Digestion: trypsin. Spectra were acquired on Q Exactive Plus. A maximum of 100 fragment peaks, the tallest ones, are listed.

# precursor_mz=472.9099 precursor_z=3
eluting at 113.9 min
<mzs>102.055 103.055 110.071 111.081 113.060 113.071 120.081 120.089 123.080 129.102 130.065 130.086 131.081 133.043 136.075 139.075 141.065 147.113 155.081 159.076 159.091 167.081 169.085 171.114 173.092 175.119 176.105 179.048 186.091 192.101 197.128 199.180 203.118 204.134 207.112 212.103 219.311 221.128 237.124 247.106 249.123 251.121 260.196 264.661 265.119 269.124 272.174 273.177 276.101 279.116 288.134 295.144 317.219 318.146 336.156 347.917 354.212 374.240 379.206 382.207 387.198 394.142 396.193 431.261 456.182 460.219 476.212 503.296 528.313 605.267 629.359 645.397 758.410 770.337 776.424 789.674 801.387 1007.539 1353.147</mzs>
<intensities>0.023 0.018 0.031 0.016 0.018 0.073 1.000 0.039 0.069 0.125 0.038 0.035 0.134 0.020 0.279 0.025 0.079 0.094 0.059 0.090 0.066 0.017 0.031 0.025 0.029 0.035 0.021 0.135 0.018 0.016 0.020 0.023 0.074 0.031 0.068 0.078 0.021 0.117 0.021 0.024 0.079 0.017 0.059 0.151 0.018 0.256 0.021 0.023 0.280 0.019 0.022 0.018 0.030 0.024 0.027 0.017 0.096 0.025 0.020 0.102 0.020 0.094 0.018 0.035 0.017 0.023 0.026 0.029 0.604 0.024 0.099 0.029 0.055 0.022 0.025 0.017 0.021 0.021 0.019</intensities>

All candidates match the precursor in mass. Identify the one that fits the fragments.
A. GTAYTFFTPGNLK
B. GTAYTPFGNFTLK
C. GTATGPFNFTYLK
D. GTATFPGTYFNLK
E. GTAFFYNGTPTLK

Candidate A: GTAYTFFTPGNLK. b and y ions matched: 9 for A, 3 for B, 3 for C, 4 for D and 3 for E.

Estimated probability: 99%
Matched peaks: 120.081 [imm. F]; 129.102 [y1-H2O]; 130.086 [y1-NH3]; 131.081 [a2]; 136.075 [imm. Y]; 141.065 [b2-H2O]; 147.113 [y1]; 155.081 [internal PG]; 159.076 [b2]; 173.092 [internal TA]; 212.103 [b3-H2O]; 221.128 [internal TF-CO]; 237.124 [internal YT-CO]; 247.106 [internal YT-H2O]; 249.123 [internal TF]; 260.196 [y2]; 264.661 [y5^2]; 265.119 [internal YT]; 269.124 [internal PGN]; 295.144 [internal FF]; 318.146 [internal TAY-H2O]; 336.156 [internal TAY]; 374.240 [y3]; 382.207 [internal PGNL]; 396.193 [internal TFF]; 431.261 [y4]; 476.212 [b5-H2O]; 528.313 [y5]; 629.359 [y6]; 758.410 [y7-H2O]; 776.424 [y7]